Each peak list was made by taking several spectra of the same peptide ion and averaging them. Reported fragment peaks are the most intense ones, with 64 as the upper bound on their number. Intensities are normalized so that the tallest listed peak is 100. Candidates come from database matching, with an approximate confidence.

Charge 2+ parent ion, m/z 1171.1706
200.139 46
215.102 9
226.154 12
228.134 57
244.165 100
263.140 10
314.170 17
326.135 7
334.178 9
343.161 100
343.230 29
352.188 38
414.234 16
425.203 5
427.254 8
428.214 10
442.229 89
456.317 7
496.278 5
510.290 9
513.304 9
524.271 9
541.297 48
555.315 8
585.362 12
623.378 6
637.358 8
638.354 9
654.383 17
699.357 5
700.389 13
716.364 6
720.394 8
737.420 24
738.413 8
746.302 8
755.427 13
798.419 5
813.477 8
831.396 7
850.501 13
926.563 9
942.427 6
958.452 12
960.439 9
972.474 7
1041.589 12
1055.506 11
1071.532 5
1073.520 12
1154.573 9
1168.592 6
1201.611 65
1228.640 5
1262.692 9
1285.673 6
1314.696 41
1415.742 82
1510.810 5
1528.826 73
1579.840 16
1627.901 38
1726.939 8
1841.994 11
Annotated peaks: a2 at 200.14, int DV at 215.10, y2-H2O at 226.15, b2 at 228.13, y2 at 244.17, int DVV at 314.17, b3-NH3 at 326.14, b3 at 343.16, y3 at 343.23, a4 at 414.23, b4-NH3 at 425.20, int IDVV at 427.25, b4 at 442.23, y4 at 456.32, a5 at 513.30, b5-NH3 at 524.27, b5 at 541.30, y5 at 585.36, y6 at 700.39, y7 at 813.48, y8 at 926.56, y9 at 1041.59, y10 at 1201.61, y11 at 1314.70
Best candidate: NIDVVFT(+238.23)IC(+57.02)DLLDEIVPK, probability 99%
Modifications: palmitoylation on T7 and carbamidomethylation on C9; Elemental formula: C111H185N21O31S; Calculated mass: 2340.3266 Da; Intensity explained: 57%; Backbone bonds with an ion: 14 of 17

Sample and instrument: Derived from Escherichia coli. Method used for fragmentation: HCD.